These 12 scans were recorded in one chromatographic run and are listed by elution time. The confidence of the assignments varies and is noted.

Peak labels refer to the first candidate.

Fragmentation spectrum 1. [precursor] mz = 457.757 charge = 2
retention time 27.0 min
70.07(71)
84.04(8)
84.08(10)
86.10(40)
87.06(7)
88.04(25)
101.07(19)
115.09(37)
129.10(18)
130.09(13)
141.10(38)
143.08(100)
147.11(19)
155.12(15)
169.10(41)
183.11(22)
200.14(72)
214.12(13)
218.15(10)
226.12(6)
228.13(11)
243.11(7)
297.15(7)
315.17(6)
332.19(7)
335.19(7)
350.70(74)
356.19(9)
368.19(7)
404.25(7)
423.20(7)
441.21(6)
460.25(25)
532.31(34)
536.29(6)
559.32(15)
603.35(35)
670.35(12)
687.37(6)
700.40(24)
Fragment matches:
b2 143.08
y8^2 350.70
immonium P 70.07
int AP 169.10
immonium L/I 86.10
int AP-CO 141.10
a2 115.09
y7 603.35
y6 532.31
y8 700.40
y1 147.11
y1-H2O 129.10
b3 214.12
y1-NH3 130.09
immonium K-NH3 84.08
int APAG 297.15
y4 404.25
int PAGAGS 441.21
int PAG 226.12
Likeliest peptide: AAAPAGAGSIK picked at isotope +1, 0.90
PTMs: none
Calculated monoisotopic mass: 912.5029 Da
Intensity explained: 66%
Backbone bonds with an ion: 6 of 10

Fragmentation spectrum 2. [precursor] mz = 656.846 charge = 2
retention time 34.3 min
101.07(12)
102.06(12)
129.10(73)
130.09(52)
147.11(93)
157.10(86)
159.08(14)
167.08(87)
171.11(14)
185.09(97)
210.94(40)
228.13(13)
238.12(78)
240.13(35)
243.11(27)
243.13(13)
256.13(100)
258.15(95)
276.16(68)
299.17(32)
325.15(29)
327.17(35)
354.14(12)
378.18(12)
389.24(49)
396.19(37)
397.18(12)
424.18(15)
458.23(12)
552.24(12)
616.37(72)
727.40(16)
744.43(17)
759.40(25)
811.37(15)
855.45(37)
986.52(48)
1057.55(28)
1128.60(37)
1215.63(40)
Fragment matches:
b3 256.13
b2 185.09
y2-H2O 258.15
y1 147.11
b2-H2O 167.08
a2 157.10
b3-H2O 238.12
y1-H2O 129.10
y6 616.37
y2 276.16
y1-NH3 130.09
y3 389.24
y9 986.52
y12 1215.63
y8-NH3 855.45
y11 1128.60
b4 327.17
a4 299.17
int NQ 243.11
y7 744.43
y7-NH3 727.40
b9 811.37
b5-NH3 424.18
int GI 171.11
int SA 159.08
int IE 243.13
a3 228.13
immonium Q 101.07
immonium E 102.06
b6-NH3 552.24
Likeliest peptide: PSAANQQGGIIEK, 0.99
PTMs: none
Calculated monoisotopic mass: 1311.6783 Da
Intensity explained: 85%
Backbone bonds with an ion: 10 of 12

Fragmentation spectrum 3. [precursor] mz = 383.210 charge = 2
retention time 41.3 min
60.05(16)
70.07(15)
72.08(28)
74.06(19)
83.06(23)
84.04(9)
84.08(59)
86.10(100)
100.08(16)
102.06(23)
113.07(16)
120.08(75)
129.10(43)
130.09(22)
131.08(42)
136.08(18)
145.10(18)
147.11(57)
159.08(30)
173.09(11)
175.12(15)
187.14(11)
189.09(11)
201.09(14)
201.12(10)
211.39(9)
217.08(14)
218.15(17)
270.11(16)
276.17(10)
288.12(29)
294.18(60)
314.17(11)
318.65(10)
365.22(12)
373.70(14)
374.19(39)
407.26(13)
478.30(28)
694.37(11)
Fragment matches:
immonium L/I 86.10
immonium F 120.08
y2 294.18
immonium K-NH3 84.08
y1 147.11
y1-H2O 129.10
a2 131.08
b2 159.08
b3 288.12
y4 478.30
immonium E 102.06
y1-NH3 130.09
b3-H2O 270.11
immonium S 60.05
int EA 201.09
int SE 217.08
y3 407.26
y6 694.37
int EA-CO 173.09
int EAL 314.17
int SE-CO 189.09
y2-H2O 276.17
immonium E-H2O 84.04
Likeliest peptide: ASEALFK, 0.50; or ATDALFK, 0.40
Another sequence also explains some of the peaks.

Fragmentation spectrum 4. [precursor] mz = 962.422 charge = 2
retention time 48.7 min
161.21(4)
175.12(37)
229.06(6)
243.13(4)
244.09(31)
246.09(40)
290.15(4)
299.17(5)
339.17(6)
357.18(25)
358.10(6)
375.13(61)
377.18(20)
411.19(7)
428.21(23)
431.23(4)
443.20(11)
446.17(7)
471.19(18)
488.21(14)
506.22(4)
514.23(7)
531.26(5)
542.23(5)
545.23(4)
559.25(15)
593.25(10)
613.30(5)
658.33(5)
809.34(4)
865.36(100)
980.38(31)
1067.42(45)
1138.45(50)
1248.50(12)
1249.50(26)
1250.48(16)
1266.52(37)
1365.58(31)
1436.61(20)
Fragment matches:
y8 865.36
b3 375.13
y11 1138.45
y10 1067.42
b2 246.09
y12 1266.52
y1 175.12
y13 1365.58
y9 980.38
int NE 244.09
y12-NH3 1249.50
int NEL 357.18
int NELA 428.21
y14 1436.61
b4-NH3 471.19
b5 559.25
b4 488.21
y12-H2O 1248.50
y5 593.25
b3-NH3 358.10
int NEL-H2O 339.17
b2-NH3 229.06
a5 531.26
b5-NH3 542.23
int AVQ 299.17
b6 658.33
y2 290.15
y4 506.22
Likeliest peptide: MNELAVQASN[Deamidated]GTNSDTDR, 0.99
PTMs: deamidation on N10
Calculated monoisotopic mass: 1922.8276 Da
Intensity explained: 88%
Backbone bonds with an ion: 13 of 17

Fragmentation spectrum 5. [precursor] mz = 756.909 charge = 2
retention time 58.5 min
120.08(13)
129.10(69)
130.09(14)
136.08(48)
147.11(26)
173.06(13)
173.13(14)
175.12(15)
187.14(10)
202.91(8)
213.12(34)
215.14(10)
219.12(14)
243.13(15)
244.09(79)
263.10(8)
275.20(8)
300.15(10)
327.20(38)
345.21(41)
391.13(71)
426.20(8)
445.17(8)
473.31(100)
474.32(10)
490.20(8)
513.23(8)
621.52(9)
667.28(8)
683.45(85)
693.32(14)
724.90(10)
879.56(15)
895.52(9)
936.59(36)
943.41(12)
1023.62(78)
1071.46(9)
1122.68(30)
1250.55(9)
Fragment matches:
y4 473.31
y6 683.45
b3 244.09
y10 1023.62
b4 391.13
y1-H2O 129.10
int PTK 327.20
y9 936.59
y11 1122.68
y1 147.11
y8 879.56
y1-NH3 130.09
b2 173.06
b6-CH4SO 513.23
y2 275.20
b5-CH4SO 426.20
b5 490.20
Likeliest peptide: N[Deamidated]GAM[Oxidation]VSGPVPLPTKK, 0.98
PTMs: deamidation on N1 and oxidation on M4
Calculated monoisotopic mass: 1511.8018 Da
Intensity explained: 67%
Backbone bonds with an ion: 10 of 14

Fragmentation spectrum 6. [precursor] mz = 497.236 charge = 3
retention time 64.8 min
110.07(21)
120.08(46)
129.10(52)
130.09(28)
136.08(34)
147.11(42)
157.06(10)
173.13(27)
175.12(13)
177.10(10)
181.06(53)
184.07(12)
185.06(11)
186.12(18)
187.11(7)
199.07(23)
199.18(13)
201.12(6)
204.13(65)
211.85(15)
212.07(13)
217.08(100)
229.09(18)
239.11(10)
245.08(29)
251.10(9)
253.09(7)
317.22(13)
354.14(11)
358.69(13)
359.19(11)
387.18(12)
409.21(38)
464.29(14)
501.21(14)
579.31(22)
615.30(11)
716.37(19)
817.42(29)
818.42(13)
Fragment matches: -
Likeliest peptide: none found

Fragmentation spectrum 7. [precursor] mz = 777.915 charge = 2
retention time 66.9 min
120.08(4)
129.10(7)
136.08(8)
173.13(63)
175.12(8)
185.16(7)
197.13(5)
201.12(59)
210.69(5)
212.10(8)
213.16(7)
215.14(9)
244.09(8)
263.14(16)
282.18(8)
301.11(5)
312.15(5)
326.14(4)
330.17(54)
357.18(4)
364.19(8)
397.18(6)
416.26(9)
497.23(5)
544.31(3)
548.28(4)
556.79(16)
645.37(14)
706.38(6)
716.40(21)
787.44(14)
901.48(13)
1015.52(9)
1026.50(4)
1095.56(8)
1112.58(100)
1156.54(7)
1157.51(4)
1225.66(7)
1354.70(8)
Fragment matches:
y11 1112.58
a2 173.13
b2 201.12
b3 330.17
y7 716.40
y11^2 556.79
y8 787.44
y6 645.37
y9 901.48
y10 1015.52
y4 416.26
int PN 212.10
y13 1354.70
y11-NH3 1095.56
y12 1225.66
int PNNA 397.18
b3-H2O 312.15
y11-NH3^2 548.28
int PNN 326.14
y5 544.31
Likeliest peptide: TVELPNNAATQGAVR[Methyl], 0.35

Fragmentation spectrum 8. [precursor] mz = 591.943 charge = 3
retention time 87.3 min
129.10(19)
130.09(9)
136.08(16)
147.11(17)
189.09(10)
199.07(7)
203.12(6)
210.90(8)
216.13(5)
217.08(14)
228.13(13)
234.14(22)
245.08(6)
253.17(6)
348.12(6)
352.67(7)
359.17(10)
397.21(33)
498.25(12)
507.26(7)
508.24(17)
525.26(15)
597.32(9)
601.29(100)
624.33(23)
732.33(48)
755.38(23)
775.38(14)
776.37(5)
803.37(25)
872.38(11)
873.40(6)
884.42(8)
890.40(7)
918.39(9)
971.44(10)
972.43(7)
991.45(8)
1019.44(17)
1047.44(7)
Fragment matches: -
Likeliest peptide: no confident match

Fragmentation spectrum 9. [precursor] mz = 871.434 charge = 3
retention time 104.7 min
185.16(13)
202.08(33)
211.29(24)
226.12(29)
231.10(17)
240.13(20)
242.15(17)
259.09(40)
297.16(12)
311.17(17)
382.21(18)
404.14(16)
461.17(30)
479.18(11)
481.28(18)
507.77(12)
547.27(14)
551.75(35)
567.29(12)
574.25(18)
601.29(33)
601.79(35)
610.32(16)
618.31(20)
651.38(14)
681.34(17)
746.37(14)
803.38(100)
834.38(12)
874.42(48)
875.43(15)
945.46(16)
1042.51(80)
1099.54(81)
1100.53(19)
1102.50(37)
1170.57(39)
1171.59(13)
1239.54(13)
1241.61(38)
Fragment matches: -
Likeliest peptide: unassigned

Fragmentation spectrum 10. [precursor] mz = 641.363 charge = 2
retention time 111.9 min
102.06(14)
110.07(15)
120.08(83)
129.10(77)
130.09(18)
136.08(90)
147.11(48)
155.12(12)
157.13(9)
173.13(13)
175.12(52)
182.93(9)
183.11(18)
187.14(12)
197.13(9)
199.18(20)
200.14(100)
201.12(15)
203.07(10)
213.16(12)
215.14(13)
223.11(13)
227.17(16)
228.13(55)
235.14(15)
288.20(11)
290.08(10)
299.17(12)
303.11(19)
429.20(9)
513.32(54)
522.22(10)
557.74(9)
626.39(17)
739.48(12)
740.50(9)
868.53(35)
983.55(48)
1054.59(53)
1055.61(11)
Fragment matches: -
Likeliest peptide: no peptide assigned

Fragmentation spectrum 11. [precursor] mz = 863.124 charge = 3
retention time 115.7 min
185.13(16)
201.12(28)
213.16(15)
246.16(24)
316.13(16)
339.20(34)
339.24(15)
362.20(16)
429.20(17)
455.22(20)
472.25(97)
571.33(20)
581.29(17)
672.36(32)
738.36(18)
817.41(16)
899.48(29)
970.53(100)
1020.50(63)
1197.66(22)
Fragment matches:
y9 970.53
y4 472.25
int PLQ 339.20
y6 672.36
y8 899.48
int TV 201.12
y2 246.16
y11 1197.66
y4-NH3 455.22
y5 571.33
b2 185.13
Likeliest peptide: LAVDYYGAPTPLQQVANITVPEAR picked at isotope +1, 0.90
PTMs: none
Calculated monoisotopic mass: 2585.3490 Da
Intensity explained: 69%
Backbone bonds with an ion: 8 of 23

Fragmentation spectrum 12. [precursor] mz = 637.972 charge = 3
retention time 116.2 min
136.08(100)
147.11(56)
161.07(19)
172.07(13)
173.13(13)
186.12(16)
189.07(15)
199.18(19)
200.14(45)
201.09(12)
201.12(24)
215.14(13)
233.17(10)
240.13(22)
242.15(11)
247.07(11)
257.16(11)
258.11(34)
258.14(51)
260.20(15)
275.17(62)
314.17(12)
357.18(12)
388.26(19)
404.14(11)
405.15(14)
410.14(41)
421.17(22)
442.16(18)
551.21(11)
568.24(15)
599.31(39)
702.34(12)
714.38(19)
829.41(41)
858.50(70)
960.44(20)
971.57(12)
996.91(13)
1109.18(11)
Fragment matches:
immonium Y 136.08
y2 275.17
y1 147.11
y2-NH3 258.14
y6 829.41
int MDY 410.14
b2 258.11
b3 421.17
y7 960.44
y3 388.26
y5 714.38
int DYY 442.16
b4 568.24
int GN 172.07
b3-NH3 404.14
b4-NH3 551.21
int IQ 242.15
y2-H2O 257.16
Likeliest peptide: QEYFVGNIMDYYIQK picked at isotope +1, 0.99
PTMs: none
Calculated monoisotopic mass: 1909.8920 Da
Intensity explained: 56%
Backbone bonds with an ion: 9 of 14

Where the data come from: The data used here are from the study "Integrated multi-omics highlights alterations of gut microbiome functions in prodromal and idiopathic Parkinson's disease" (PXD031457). The sample: organism: human gut metagenome; material: feces; clinical group: idiopathic REM sleep behaviour disorder. Digestion enzyme: trypsin. The spectra were recorded on Q Exactive HF.